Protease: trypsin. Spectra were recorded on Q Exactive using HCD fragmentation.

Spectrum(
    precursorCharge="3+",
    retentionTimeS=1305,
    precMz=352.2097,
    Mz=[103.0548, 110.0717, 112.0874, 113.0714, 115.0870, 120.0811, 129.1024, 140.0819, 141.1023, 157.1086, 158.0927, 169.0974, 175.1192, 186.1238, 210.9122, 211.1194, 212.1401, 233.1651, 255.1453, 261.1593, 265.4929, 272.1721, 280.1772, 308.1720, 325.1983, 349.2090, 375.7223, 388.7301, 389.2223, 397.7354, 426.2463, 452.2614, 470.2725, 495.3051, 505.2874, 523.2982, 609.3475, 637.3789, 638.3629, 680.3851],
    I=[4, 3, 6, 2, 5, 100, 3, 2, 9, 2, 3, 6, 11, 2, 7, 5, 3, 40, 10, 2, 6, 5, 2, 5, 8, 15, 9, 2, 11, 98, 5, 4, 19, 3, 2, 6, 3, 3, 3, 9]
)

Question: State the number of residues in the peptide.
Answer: 9 residues in total.

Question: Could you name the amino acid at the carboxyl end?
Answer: The residue is arginine (R).

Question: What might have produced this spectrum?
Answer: FIPARPTPR
Chance of being right: 99%
Next best: none

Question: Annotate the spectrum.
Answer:
m/z 112.0874: imm R-NH3
m/z 120.0811: imm F
m/z 141.1023: PA-CO internal
m/z 157.1086: y1-H2O
m/z 158.0927: y1-NH3
m/z 169.0974: PA internal
m/z 175.1192: y1
m/z 233.1651: a2
m/z 255.1453: y2-NH3
m/z 261.1593: b2
m/z 265.4929: y7^3+
m/z 272.1721: y2
m/z 325.1983: PAR internal
m/z 349.2090: y6^2+
m/z 388.7301: y7-H2O^2+
m/z 389.2223: y7-NH3^2+
m/z 397.7354: y7^2+
m/z 426.2463: ARPT internal
m/z 452.2614: y4-H2O
m/z 470.2725: y4
m/z 523.2982: PARPT internal
m/z 609.3475: y5-NH3
m/z 680.3851: y6-NH3